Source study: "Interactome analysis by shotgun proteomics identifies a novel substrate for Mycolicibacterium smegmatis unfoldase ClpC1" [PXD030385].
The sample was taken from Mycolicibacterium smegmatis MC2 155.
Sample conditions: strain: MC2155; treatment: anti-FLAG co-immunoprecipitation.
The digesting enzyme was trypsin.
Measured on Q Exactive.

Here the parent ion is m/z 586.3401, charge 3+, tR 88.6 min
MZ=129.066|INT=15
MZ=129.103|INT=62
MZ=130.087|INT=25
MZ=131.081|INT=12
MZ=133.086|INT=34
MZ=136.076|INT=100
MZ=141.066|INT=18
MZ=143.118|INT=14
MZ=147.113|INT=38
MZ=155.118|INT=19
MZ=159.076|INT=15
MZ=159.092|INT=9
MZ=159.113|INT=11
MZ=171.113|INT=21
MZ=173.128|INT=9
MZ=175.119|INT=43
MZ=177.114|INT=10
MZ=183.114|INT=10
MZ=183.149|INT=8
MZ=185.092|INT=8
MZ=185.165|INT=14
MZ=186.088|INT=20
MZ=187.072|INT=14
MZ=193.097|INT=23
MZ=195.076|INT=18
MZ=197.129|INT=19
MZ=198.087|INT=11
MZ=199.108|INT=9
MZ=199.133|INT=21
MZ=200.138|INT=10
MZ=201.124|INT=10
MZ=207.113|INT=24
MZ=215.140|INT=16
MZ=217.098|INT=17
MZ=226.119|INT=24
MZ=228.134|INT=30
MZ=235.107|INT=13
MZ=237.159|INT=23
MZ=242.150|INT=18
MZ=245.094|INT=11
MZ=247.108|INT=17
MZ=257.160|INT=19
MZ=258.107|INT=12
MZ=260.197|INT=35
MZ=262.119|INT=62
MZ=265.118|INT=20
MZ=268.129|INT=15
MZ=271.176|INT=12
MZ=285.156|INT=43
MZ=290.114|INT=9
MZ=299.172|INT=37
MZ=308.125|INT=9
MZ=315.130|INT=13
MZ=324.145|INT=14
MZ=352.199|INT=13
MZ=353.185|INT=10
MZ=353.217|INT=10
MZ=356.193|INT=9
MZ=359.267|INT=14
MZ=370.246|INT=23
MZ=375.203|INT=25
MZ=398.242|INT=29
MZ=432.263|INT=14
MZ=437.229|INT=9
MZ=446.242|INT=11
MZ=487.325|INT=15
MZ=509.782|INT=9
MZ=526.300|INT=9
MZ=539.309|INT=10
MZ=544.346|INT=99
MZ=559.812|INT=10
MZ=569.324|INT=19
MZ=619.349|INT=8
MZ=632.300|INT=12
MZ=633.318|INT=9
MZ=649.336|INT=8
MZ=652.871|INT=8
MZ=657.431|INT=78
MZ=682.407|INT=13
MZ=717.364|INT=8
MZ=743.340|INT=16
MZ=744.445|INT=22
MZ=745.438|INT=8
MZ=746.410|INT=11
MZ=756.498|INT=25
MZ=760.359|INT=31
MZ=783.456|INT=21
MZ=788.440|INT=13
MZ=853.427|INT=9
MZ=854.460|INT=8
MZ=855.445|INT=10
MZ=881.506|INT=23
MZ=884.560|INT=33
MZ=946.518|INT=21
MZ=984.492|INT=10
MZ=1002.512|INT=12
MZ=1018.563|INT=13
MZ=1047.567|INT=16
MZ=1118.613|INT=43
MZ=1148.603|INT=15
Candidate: FNLAGEQLGAVIGGAVLK, probability 99%
Modified residues: none
Error: +5.8 ppm
Intensity explained: 39%
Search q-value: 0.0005
From protein: 3-ketoacyl-CoA thiolase (MSMEG_0373, A0QPE8)
Organism: Mycolicibacterium smegmatis
Order not fixed by the main ion series: F1-N2, G5-E6, G9-A10, G14-A15
What each peak is: 129.103 [y1-H2O], 130.087 [y1-NH3], 147.113 [y1], 186.088 [int(GGA)], 228.134 [int(GAV)], 242.150 [int(LAG)], 245.094 [b2-NH3], 258.107 [int(AGE)], 260.197 [y2], 262.119 [b2], 285.156 [int(GGAV)], 299.172 [int(NLA)], 315.130 [int(GEQ)], 356.193 [int(NLAG)], 359.267 [y3], 375.203 [b3], 446.242 [b4], 487.325 [y5], 544.346 [y6], 632.300 [b6], 657.431 [y7], 743.340 [b7-NH3], 756.498 [y8], 760.359 [b7], 855.445 [b8-H2O], 884.560 [y10]